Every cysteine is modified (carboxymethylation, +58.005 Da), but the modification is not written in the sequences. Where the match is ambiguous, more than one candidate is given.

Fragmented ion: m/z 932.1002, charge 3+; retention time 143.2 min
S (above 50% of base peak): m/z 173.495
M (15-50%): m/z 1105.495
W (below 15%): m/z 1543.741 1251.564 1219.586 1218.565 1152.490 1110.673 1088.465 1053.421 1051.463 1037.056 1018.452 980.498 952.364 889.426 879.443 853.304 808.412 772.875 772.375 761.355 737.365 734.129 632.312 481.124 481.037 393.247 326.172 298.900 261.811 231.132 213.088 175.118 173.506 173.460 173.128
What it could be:
1. VTPN[Deamidated]CGSTSFVVPDLISEQEYFFR (prob. 75%)
Peak labels: 175.118 = y1 | 632.312 = y4 | 761.355 = y5 | 889.426 = y6 | 1018.452 = y7 | 1105.495 = y8 | 1218.565 = y9 | 1543.741 = y12 | 772.375 = y12++ | 1053.421 = b10 | 1152.490 = b11 | 1251.564 = b12 | 1088.465 = y8-NH3 | 173.128 = a2 | 326.172 = int PDL | 772.875 = y12++ isotope

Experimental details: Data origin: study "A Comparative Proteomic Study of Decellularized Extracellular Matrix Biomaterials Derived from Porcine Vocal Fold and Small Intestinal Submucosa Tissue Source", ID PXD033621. Biological source: Sus scrofa. Conditions of this sample: material: vocal fold; treatment: native (not decellularized). The digestion used trypsin. Measurements were performed with Orbitrap Fusion as the instrument.